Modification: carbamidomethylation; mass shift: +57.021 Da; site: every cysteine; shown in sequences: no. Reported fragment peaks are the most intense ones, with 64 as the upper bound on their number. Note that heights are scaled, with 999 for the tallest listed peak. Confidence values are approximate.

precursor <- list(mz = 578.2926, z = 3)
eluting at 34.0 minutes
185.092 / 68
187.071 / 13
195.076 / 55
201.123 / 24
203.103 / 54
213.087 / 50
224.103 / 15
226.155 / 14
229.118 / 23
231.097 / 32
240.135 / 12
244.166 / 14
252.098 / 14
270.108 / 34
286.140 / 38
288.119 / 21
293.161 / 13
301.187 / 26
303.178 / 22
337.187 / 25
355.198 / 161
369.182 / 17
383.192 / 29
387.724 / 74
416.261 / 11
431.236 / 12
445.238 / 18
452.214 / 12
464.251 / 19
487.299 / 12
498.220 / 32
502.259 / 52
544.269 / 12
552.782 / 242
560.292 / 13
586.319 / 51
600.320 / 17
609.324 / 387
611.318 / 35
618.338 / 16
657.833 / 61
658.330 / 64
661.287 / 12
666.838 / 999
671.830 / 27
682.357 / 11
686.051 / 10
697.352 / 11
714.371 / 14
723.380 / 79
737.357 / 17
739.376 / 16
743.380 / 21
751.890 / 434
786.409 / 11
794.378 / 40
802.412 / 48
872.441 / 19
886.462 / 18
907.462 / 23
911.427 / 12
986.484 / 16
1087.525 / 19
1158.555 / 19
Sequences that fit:
#1 ETGIDLTNDRMAIQR (prob. 0.99)
Modified residues: none
Formula: C70H121N23O26S
Matched intensity: 78%
Neutral mass: 1731.856 Da
Order not shown by the fragments: Q14-R15
Peak identities:
185.092 / 68 "?"
187.071 / 13 "?"
195.076 / 55 "?"
201.123 / 24 "int. ID-CO"
203.103 / 54 "a2"
213.087 / 50 "b2-H2O"
224.103 / 15 "?"
226.155 / 14 "?"
229.118 / 23 "int. ID"
231.097 / 32 "b2"
240.135 / 12 "?"
244.166 / 14 "?"
252.098 / 14 "?"
270.108 / 34 "b3-H2O"
286.140 / 38 "int. GID"
288.119 / 21 "b3"
293.161 / 13 "?"
301.187 / 26 "?"
303.178 / 22 "y2"
337.187 / 25 "?"
355.198 / 161 "?"
369.182 / 17 "?"
383.192 / 29 "b4-H2O"
387.724 / 74 "y6²⁺"
416.261 / 11 "y3"
431.236 / 12 "?"
445.238 / 18 "y7²⁺"
452.214 / 12 "?"
464.251 / 19 "?"
487.299 / 12 "y4"
498.220 / 32 "b5-H2O"
502.259 / 52 "y8²⁺"
544.269 / 12 "y9-NH3²⁺"
552.782 / 242 "y9²⁺"
560.292 / 13 "?"
586.319 / 51 "?"
600.320 / 17 "y10-H2O²⁺"
609.324 / 387 "y10²⁺"
611.318 / 35 "?"
618.338 / 16 "y5"
657.833 / 61 "y11-H2O²⁺"
658.330 / 64 "y11-NH3²⁺"
661.287 / 12 "?"
666.838 / 999 "y11²⁺"
671.830 / 27 "?"
682.357 / 11 "?"
686.051 / 10 "?"
697.352 / 11 "?"
714.371 / 14 "y12-H2O²⁺"
723.380 / 79 "y12²⁺"
737.357 / 17 "?"
739.376 / 16 "?"
743.380 / 21 "y13-NH3²⁺"
751.890 / 434 "y13²⁺"
786.409 / 11 "?"
794.378 / 40 "?"
802.412 / 48 "y14²⁺"
872.441 / 19 "y7-NH3"
886.462 / 18 "?"
907.462 / 23 "?"
911.427 / 12 "?"
986.484 / 16 "y8-NH3"
1087.525 / 19 "y9-NH3"
1158.555 / 19 "?"

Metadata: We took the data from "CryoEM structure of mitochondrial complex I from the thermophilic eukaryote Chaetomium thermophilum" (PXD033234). The sample was sourced from Thermochaetoides thermophila. Experimental condition: material: purified mitochondrial complex I. Digestion enzyme: trypsin. Instrument and fragmentation method: Orbitrap Fusion Lumos, HCD.